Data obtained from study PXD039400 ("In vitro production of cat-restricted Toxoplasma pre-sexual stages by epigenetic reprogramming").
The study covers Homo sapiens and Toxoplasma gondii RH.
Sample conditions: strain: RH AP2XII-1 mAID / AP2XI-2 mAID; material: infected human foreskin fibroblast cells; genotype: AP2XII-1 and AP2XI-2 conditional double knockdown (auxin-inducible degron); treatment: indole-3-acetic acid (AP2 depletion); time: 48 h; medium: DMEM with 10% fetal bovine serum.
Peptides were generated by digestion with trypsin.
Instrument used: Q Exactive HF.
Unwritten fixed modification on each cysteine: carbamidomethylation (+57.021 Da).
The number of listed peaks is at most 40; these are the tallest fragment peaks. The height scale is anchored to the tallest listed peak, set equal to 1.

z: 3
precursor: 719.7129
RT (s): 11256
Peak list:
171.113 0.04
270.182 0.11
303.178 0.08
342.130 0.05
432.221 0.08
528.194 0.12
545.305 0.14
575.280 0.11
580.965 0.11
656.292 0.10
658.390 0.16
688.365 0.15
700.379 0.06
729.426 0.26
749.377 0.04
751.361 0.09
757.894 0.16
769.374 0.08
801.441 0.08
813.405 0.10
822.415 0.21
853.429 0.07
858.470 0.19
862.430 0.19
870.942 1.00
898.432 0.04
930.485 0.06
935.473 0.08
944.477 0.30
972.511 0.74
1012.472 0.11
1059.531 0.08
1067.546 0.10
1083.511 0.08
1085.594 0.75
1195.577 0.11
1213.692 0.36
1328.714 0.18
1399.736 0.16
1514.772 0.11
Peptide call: GLVFPEDADKLNEALIEQR (99%)
Calculated mass: 2156.1113 Da
Matched intensity: 80%
Bonds covered: 16 of 18
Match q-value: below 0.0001
Protein match: Sodium/hydrogen exchanger NHE2 (BN1205_105200, A0A0F7UTI8)
Measured neutral mass: 2156.117 Da
Residues the ladder does not order: G1-L2, Q18-R19
Matched peaks: 303.178 [y2] | 432.221 [y3] | 545.305 [y4] | 658.390 [y5] | 729.426 [y6] | 858.470 [y7] | 972.511 [y8] | 1085.594 [y9] | 1213.692 [y10] | 1328.714 [y11] | 700.379 [y12^2+] | 1514.772 [y13] | 757.894 [y13^2+] | 822.415 [y14^2+] | 870.942 [y15^2+] | 944.477 [y16^2+] | 171.113 [b2] | 270.182 [b3] | 749.377 [y13-NH3^2+] | 813.405 [y14-H2O^2+] | 862.430 [y15-NH3^2+] | 935.473 [y16-H2O^2+] | 342.130 [PED internal] | 528.194 [PEDAD internal] | 656.292 [PEDADK internal]